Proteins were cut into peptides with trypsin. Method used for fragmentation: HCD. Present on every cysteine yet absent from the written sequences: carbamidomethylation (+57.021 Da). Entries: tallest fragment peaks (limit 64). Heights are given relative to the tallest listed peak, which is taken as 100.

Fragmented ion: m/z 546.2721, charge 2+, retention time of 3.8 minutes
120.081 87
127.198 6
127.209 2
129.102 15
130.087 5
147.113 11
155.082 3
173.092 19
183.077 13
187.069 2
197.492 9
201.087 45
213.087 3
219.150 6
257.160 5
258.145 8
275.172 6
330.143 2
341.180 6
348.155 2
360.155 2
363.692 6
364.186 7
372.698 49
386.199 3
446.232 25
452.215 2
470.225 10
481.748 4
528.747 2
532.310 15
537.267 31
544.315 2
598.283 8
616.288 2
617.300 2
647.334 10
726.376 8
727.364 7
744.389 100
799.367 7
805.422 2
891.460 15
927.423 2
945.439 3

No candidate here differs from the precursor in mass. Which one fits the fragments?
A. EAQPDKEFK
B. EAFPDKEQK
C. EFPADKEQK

EAFPDKEQK (B). b and y ions matched: 6 for A, 12 for B and 6 for C.

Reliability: 99%
Peak identities: y1 at 147.113 | y2 at 275.172 | y4 at 532.310 | y5 at 647.334 | y6 at 744.389 | y6^2+ at 372.698 | y7 at 891.460 | y7^2+ at 446.232 | y8^2+ at 481.748 | b2 at 201.087 | b3 at 348.155 | b8 at 945.439 | y1-H2O at 129.102 | y1-NH3 at 130.087 | y2-H2O at 257.160 | y2-NH3 at 258.145 | y3-H2O at 386.199 | y6-H2O at 726.376 | y6-NH3 at 727.364 | y6-H2O^2+ at 363.692 | y6-NH3^2+ at 364.186 | b2-H2O at 183.077 | b3-H2O at 330.143 | b7-H2O at 799.367 | b8-H2O at 927.423 | a2 at 173.092 | precursor-H2O^2+ at 537.267 | internal PD at 213.087 | internal PDK at 341.180 | internal FPD at 360.155 | internal PDKE at 470.225 | internal PDKEQ at 598.283 | Imm-F at 120.081